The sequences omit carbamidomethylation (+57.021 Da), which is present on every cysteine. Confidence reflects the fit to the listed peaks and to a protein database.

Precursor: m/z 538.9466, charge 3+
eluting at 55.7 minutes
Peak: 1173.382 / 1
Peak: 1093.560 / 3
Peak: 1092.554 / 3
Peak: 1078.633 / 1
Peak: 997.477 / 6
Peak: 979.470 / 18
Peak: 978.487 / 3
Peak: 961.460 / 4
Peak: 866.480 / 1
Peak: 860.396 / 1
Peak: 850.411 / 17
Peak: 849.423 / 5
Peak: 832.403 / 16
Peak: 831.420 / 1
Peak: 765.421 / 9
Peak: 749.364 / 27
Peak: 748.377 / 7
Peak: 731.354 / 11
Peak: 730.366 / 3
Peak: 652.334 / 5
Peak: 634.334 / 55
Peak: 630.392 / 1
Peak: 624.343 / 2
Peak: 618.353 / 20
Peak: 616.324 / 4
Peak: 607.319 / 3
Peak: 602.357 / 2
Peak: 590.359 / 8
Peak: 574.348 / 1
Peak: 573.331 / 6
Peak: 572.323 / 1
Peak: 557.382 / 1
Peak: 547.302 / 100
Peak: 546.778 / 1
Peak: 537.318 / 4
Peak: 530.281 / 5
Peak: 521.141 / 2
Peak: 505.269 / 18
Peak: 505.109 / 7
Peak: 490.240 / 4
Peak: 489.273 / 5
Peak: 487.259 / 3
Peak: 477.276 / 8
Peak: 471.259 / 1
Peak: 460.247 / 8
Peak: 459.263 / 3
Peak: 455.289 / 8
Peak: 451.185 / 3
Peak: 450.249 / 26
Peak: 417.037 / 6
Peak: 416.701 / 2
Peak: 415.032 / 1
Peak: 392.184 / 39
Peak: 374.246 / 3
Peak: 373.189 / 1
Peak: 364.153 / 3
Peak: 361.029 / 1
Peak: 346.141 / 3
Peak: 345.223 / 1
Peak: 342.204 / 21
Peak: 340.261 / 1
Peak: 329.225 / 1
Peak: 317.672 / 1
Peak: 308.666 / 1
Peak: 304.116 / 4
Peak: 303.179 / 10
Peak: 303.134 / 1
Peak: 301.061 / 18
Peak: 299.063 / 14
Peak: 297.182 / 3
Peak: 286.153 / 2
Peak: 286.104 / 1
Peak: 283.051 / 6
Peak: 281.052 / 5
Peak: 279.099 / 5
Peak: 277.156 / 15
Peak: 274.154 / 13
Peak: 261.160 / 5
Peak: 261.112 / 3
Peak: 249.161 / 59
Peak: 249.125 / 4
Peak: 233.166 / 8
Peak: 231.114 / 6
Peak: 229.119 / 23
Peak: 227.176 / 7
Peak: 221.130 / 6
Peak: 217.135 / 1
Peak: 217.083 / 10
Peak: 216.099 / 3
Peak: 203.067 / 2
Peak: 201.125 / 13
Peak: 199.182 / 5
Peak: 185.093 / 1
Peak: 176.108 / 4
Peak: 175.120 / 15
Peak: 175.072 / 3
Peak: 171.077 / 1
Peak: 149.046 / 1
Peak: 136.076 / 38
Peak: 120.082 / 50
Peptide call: LYDLLFTN(deam)SPFQR
Estimated confidence: very strong, 99%
PTMs: deamidation on N8 | Chemical formula: C76H111N17O22 | Error: +5.6 ppm | Intensity explained: 82% | Bonds covered: 11 of 12 | From protein: Protein Aster-B (GRAMD1B, Q3KR37) | Residues: 388-400 | Taxon: Homo sapiens
Fragment ions:
  175.120 y1
  303.179 y2
  450.249 y3
  547.302 y4
  274.154 y4^2
  634.334 y5
  317.672 y5^2
  749.364 y6
  850.411 y7
  997.477 y8
  277.156 b2
  392.184 b3
  505.269 b4
  618.353 b5
  765.421 b6
  286.153 y2-NH3
  616.324 y5-H2O
  308.666 y5-H2O^2
  731.354 y6-H2O
  832.403 y7-H2O
  416.701 y7-H2O^2
  979.470 y8-H2O
  490.240 y8-H2O^2
  1092.554 y9-H2O
  546.778 y9-H2O^2
  487.259 b4-H2O
  249.161 a2
  477.276 a4
  590.359 a5
  175.072 internal N(deam)S-CO
  185.093 internal SP
  199.182 internal LL-CO
  201.125 internal DL-CO
  203.067 internal N(deam)S
  217.083 internal TN(deam)
  221.130 internal FT-CO
  227.176 internal LL
  229.119 internal DL
  231.114 internal FT-H2O
  233.166 internal LF-CO
  249.125 internal FT
  261.160 internal LF
  279.099 internal YD
  286.104 internal TN(deam)S-H2O
  304.116 internal TN(deam)S
  342.204 internal DLL
  346.141 internal FTN(deam)-H2O
  364.153 internal FTN(deam)
  373.189 internal PFQ
  374.246 internal LLF
  451.185 internal FTN(deam)S
  489.273 internal DLLF
  120.082 Imm-F
  136.076 Imm-Y
  1093.560 y9-H2O+i

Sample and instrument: The material is from Homo sapiens. The proteins underwent trypsin digestion. Precursor fragmentation: HCD.